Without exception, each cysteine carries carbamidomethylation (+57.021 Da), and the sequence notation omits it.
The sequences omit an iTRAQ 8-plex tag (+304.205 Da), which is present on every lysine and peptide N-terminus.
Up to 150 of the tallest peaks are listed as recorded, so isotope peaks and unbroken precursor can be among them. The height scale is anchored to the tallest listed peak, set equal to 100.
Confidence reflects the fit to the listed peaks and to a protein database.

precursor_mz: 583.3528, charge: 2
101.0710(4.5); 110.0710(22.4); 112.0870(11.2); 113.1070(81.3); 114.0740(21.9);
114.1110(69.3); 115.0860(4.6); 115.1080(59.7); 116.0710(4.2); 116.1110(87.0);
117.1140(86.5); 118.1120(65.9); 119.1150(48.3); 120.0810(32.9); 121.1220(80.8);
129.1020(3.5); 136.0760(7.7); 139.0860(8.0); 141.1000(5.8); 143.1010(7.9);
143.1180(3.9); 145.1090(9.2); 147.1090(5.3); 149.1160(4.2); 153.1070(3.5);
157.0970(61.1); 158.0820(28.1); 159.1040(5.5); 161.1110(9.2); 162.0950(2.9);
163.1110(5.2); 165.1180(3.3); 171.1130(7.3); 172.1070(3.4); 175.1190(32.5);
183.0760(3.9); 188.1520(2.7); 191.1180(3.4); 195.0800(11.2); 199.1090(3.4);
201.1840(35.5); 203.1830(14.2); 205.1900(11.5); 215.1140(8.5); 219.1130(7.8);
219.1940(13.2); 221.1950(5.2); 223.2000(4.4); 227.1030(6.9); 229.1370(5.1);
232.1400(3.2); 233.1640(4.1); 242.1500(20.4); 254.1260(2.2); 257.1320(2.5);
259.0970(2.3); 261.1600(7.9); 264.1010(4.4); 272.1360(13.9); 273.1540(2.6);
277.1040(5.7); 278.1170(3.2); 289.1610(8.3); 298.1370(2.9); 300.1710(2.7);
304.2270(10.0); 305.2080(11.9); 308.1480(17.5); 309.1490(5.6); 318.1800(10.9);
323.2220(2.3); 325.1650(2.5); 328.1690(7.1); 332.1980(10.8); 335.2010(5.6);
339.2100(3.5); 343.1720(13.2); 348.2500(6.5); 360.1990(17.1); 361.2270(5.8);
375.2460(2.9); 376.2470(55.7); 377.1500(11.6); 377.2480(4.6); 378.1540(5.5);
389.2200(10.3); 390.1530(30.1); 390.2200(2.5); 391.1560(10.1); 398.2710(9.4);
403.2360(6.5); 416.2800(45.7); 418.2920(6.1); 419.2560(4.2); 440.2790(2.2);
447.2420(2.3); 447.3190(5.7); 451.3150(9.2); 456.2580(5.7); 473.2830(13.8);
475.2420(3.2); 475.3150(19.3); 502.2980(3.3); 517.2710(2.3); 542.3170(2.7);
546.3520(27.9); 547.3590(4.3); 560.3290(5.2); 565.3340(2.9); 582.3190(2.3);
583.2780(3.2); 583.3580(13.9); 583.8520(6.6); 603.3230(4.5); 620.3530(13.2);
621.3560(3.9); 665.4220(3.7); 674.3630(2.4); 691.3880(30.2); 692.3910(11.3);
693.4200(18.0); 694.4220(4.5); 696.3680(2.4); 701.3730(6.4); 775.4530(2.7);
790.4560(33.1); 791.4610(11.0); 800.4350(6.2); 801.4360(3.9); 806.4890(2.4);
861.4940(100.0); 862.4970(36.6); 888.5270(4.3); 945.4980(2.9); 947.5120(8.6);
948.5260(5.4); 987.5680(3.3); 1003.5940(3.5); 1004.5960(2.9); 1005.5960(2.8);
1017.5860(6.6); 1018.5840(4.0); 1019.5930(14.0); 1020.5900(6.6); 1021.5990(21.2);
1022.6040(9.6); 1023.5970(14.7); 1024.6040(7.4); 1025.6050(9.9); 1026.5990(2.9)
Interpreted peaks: 112.0870 -> immonium R-NH3, 113.1070 -> reporter, 114.1110 -> reporter, 115.1080 -> reporter, 116.1110 -> reporter, 117.1140 -> reporter, 118.1120 -> reporter, 119.1150 -> reporter, 121.1220 -> reporter, 175.1190 -> y1, 215.1140 -> y2-NH3, 232.1400 -> y2, 242.1500 -> internal LAG, 272.1360 -> y3-NH3, 289.1610 -> y3, 318.1800 -> internal VAF, 332.1980 -> internal AFL, 343.1720 -> y4-NH3, 348.2500 -> a1, 360.1990 -> y4, 376.2470 -> b1, 377.2480 -> b1 isotope, 389.2200 -> internal FLAG, 390.2200 -> internal FLAG isotope, 403.2360 -> internal AFLA, 447.3190 -> a2, 456.2580 -> y5-NH3, 473.2830 -> y5, 475.3150 -> b2, 546.3520 -> b3, 547.3590 -> b3 isotope, 603.3230 -> y6-NH3, 620.3530 -> y6, 621.3560 -> y6 isotope, 674.3630 -> y7-NH3, 691.3880 -> y7, 692.3910 -> y7 isotope, 693.4200 -> b4, 694.4220 -> b4 isotope, 790.4560 -> y8, 791.4610 -> y8 isotope
Interpretation: AVAFLAGGR
ID confidence: almost certain, 99%
Modifications: only the fixed ones
Molecular formula: C46[13C]7H88N15[15N]O13
Cleavages seen: 8 of 8
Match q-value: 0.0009
From protein: Uncharacterized protein (PTTT1_LOCUS36909, A0A8J9T1H2)
Location: 28-36
Taxon: Phaeodactylum tricornutum
Stretches of unproven order: none

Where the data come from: organism=Phaeodactylum tricornutum. Sample details: material: cells. enzyme=trypsin. Mass spectrometer used: LTQ Orbitrap Velos.